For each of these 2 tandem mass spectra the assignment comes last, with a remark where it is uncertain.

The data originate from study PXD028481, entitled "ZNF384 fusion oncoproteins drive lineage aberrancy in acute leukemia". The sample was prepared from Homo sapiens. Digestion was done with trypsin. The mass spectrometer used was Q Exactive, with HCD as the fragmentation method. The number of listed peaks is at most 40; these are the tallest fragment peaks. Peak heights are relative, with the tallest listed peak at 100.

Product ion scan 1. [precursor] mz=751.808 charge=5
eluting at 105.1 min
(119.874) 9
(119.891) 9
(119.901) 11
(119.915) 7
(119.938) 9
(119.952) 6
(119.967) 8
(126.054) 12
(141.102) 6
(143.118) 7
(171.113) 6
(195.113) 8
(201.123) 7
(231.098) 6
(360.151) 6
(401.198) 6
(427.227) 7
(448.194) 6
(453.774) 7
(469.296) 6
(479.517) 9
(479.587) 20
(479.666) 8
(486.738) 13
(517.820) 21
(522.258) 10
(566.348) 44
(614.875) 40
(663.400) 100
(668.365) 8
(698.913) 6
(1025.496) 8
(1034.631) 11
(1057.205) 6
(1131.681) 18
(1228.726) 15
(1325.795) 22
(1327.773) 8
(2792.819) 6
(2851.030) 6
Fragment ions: 469.296 y8(2+) | 1034.631 y9 +P | 517.820 y9(2+) | 1131.681 y10 +P | 566.348 y10(2+) | 1228.726 y11 +P | 614.875 y11(2+) | 1325.795 y12 +P | 663.400 y12(2+) | 698.913 y13(2+) +A | 360.151 b5 | 1025.496 b14-H2O | 143.118 VA-CO internal | 171.113 VA internal | 195.113 PP internal | 201.123 VT internal | 231.098 TE internal
Best candidate: GSSGASVAAAAAAAVAVVESMVTATEVAPPPPPVEVPIRK
Confidence in the match: 60%

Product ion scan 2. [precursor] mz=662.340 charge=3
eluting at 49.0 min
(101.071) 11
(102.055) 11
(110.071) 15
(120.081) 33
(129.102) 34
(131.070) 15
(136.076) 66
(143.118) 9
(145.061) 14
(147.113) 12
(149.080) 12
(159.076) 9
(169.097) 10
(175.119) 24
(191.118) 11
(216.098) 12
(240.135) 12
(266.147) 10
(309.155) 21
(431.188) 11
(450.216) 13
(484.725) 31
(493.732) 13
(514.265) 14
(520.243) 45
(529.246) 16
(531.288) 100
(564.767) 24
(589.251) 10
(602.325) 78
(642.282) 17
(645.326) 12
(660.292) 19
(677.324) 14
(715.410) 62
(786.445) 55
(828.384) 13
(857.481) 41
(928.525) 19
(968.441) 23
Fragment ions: 175.119 y1 +R | 531.288 y5 | 266.147 y5(2+) | 602.325 y6 +A | 715.410 y7 +L | 786.445 y8 +A | 857.481 y9 +A | 928.525 y10 +A | 145.061 b2 +SG | 216.098 b3 +A | 431.188 b6 +SGA | 589.251 b8 +SA | 660.292 b9 +A | 828.384 b11 +PA | 514.265 y5-NH3 | 642.282 b9-H2O | 968.441 b13-H2O | 159.076 AS internal | 169.097 AP internal | 240.135 AAP internal
Best candidate: SGASGASAAPAASAAAALAPSATR
Confidence in the match: 99%
Backbone bonds with an ion: 13 of 23 | Protein match: Centromere protein V (CENPV, Q7Z7K6) | Position in protein: 18-41 | Order not fixed by the main ion series: S1-G2, S4-A6, S7-A8, P10-A11, A12-A14, P20-T23